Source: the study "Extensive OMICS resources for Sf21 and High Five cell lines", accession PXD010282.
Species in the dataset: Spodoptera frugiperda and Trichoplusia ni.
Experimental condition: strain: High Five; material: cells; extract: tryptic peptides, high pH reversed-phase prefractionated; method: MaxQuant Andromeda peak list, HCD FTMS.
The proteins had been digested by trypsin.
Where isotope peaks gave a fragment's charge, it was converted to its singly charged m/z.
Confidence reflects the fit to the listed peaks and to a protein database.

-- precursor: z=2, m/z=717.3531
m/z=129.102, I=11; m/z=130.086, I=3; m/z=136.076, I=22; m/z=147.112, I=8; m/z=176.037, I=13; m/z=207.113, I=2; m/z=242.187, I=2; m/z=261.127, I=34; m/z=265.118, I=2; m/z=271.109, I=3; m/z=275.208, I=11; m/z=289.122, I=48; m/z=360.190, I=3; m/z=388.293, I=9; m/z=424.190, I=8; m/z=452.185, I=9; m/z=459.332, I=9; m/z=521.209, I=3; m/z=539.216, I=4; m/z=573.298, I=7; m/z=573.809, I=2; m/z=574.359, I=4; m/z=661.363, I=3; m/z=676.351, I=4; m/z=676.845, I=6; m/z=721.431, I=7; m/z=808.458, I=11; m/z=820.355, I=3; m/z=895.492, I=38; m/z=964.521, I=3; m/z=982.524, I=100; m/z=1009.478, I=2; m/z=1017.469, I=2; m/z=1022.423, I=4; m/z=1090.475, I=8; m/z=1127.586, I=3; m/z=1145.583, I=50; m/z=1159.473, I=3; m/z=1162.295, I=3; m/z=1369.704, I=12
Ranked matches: {"[Formyl]-M[Oxidation]LYSSSFDALKK": "very likely, 90%"}
Molecular formula: C64H100N14O21S | Error: +0.6 ppm | Measured neutral mass: 1432.692 Da | Residues the ladder does not order: none
Ion assignments: 129.102 -> y1-H2O | 130.086 -> y1-NH3 | 136.076 -> Y immonium | 147.112 -> y1 | 176.037 -> b1 | 242.187 -> int. LK | 261.127 -> a2 | 271.109 -> b2-H2O | 275.208 -> y2 | 289.122 -> b2 | 388.293 -> y3 | 424.190 -> a3 | 452.185 -> b3 | 459.332 -> y4 | 521.209 -> b4-H2O | 539.216 -> b4 | 573.298 -> y10(2+) | 574.359 -> y5 | 721.431 -> y6 | 808.458 -> y7 | 895.492 -> y8 | 964.521 -> y9-H2O | 982.524 -> y9 | 1127.586 -> y10-H2O | 1145.583 -> y10